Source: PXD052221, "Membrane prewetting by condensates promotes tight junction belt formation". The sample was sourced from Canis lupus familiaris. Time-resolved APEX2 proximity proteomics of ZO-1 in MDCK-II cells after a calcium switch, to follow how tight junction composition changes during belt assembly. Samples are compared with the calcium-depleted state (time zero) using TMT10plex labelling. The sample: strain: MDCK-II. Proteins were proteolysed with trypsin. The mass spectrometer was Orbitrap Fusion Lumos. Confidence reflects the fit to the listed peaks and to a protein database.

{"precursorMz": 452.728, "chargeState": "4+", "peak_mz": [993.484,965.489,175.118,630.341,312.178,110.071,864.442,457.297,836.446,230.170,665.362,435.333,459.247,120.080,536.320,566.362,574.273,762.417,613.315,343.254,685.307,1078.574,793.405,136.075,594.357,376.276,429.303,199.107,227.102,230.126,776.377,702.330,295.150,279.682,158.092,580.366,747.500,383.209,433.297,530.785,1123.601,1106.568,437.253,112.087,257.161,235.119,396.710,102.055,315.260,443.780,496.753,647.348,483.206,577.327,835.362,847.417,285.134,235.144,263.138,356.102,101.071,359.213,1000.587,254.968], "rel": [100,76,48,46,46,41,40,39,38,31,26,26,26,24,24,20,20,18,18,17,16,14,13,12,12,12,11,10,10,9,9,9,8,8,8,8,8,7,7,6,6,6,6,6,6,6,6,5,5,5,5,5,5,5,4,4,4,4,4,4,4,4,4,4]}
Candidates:
#1 [TMT6plex]-ERDYAEIQDFHR	99%
Formula: C76[13C]4H119N22[15N]O25 | Theoretical neutral mass: 1806.8852 Da | Intensity explained: 66% | Taxon: Canis lupus | Precursor neutral mass: 1806.883 Da
Peaks accounted for: 175.12 (y1), 312.18 (y2), 459.25 (y3), 230.13 (y3++), 574.27 (y4), 702.33 (y5), 359.21 (b1), 630.34 (b3), 793.41 (b4), 864.44 (b5), 993.48 (b6), 1106.57 (b7), 158.09 (y1-NH3), 295.15 (y2-NH3), 685.31 (y5-NH3), 613.32 (b3-NH3), 776.38 (b4-NH3), 847.42 (b5-NH3), 836.45 (a5), 965.49 (a6), 1078.57 (a7), 285.13 (int. FH), 101.07 (imm Q), 102.06 (imm E), 110.07 (imm H), 112.09 (imm R-NH3), 120.08 (imm F), 136.08 (imm Y), 230.17 (intact tag)